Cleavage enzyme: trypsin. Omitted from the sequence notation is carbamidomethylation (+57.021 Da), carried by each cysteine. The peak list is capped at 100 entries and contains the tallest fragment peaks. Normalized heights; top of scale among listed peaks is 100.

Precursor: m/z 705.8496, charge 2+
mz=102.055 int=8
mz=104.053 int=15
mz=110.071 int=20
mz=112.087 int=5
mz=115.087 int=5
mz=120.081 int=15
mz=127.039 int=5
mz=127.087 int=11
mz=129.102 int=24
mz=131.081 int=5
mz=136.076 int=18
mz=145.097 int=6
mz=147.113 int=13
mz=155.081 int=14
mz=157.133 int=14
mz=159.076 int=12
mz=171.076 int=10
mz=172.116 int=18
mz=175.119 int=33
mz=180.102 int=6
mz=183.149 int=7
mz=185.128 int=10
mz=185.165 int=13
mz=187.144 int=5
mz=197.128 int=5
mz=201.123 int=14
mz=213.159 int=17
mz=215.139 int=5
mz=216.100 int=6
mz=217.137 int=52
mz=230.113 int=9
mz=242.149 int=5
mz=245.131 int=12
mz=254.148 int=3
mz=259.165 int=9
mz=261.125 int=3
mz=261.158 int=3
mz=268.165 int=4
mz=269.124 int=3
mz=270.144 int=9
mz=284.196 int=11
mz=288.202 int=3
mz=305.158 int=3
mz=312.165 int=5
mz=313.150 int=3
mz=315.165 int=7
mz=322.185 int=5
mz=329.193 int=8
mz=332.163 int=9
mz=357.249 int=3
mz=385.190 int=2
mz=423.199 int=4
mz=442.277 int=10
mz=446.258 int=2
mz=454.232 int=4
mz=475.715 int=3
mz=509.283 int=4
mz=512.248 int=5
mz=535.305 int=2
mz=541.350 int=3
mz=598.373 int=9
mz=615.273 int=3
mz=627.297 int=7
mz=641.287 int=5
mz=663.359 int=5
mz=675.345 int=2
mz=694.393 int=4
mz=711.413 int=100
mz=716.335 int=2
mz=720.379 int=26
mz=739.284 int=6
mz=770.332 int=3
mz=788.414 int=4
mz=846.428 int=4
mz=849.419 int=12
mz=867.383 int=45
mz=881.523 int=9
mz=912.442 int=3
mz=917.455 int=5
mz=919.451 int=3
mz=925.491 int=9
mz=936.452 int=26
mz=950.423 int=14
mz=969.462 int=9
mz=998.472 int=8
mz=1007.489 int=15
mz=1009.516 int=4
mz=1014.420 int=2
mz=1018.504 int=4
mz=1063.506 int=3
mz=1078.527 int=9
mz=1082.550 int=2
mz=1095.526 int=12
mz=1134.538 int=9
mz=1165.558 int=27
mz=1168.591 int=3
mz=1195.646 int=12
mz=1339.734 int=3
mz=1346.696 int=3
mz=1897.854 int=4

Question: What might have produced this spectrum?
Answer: VLALM(+15.99)PEESSYR
Est. probability: 0.98

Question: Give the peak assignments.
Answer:
102.055	Imm-E
104.053	Imm-M
112.087	Imm-R-NH3
136.076	Imm-Y
175.119	y1
185.165	a2
213.159	b2
284.196	b3
512.248	y4
641.287	y5
770.332	y6
867.383	y7
950.423	y8-CH4SO
1009.516	b10-CH4SO
1014.420	y8
1063.506	y9-CH4SO
1134.538	y10-CH4SO
Probably co-isolated: MISAASEGGANVFR, 2+, precursor 705.35. Ions: b2 245.131, y2 322.185, b3 332.163, y6 663.359, y7 720.379, y8 849.419, y9 936.452, y10 1007.489, y11 1078.527, y12 1165.558